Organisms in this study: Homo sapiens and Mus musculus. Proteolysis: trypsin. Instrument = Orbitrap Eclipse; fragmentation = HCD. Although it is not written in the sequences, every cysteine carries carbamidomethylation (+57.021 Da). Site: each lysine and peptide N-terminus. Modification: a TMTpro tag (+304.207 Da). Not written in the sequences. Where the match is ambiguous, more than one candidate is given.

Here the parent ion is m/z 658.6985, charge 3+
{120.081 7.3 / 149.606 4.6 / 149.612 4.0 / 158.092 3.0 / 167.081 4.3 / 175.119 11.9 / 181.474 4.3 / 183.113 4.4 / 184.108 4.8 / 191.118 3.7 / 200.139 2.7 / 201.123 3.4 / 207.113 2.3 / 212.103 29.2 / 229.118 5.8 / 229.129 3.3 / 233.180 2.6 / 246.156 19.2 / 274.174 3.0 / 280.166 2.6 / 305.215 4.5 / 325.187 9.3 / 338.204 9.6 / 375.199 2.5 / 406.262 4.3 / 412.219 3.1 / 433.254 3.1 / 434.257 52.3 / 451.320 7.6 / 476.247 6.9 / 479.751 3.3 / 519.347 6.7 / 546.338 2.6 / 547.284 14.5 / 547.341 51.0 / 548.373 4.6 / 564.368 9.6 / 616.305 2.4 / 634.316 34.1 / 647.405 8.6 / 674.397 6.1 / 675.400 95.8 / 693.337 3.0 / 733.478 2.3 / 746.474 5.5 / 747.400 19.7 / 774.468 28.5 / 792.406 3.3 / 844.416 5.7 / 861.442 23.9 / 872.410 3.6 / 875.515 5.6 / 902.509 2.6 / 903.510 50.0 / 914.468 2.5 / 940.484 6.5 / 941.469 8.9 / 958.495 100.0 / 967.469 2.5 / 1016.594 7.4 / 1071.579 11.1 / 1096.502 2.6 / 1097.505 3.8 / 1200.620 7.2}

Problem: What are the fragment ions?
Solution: 175.119 = y1, 246.156 = y2, 375.199 = y3, 476.247 = y4, 547.284 = y5, 634.316 = y6, 747.400 = y7, 861.442 = y8, 958.495 = y9, 479.751 = y9^2, 1071.579 = y10, 1200.620 = y11, 434.257 = b1, 547.341 = b2, 675.400 = b3, 774.468 = b4, 903.510 = b5, 1016.594 = b6, 158.092 = y1-NH3, 229.129 = y2-NH3, 616.305 = y6-H2O, 844.416 = y8-NH3, 940.484 = y9-H2O, 941.469 = y9-NH3, 406.262 = a1, 519.347 = a2, 647.405 = a3, 746.474 = a4, 875.515 = a5, 183.113 = internal-LS-H2O, 184.108 = internal-PN-CO, 201.123 = internal-LS, 212.103 = internal-PN, 229.118 = internal-VE, 325.187 = internal-LPN, 412.219 = internal-PNLS, 305.215 = cleaved tag

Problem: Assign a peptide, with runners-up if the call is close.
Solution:
1. EIQVELPNLSATEAR, probability 0.99

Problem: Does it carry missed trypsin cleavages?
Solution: Missed sites: 0.

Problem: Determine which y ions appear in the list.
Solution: y1, y2, y3, y4, y5, y6, y7, y8, y9, y10 and y11.

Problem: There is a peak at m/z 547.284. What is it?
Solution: Peak at m/z 547.284, assigned y5: the last 5 residues (ATEAR), charge 1+.